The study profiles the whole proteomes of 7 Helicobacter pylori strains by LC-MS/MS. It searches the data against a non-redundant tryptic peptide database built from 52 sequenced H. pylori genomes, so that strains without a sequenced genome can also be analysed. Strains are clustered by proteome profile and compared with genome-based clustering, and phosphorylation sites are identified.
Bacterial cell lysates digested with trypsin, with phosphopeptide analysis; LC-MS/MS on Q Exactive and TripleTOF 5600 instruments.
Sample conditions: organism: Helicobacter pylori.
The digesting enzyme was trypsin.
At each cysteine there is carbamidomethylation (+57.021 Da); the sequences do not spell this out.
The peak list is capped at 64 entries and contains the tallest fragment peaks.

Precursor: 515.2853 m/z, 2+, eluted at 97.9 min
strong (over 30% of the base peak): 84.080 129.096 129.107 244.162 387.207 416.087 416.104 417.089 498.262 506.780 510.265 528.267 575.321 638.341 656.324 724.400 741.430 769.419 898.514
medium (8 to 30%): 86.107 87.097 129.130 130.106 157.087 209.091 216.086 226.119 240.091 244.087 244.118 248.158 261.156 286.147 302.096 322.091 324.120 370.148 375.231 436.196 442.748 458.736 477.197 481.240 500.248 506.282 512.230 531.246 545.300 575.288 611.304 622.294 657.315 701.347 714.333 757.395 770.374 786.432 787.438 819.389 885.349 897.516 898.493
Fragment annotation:
* 261.156 = y2+ +KN
* 286.147 = b2+ +ER
* 528.267 = b4+ +LE
* 656.324 = b5+ +Q
* 769.419 = b6+ +L
* 897.516 = b7+ +K
* 510.265 = b4-H2O+
* 638.341 = b5-H2O+
* 741.430 = a6+
* 506.282 = precursor-H2O++
* 506.780 = precursor-NH3++
* 84.080 = immonium K-NH3
Top hit: ERLEQLKN
Probability correct: 98%
Elemental formula: C43H76N14O15; Theoretical neutral mass: 1028.5615 Da; Observed mass: 1028.556 Da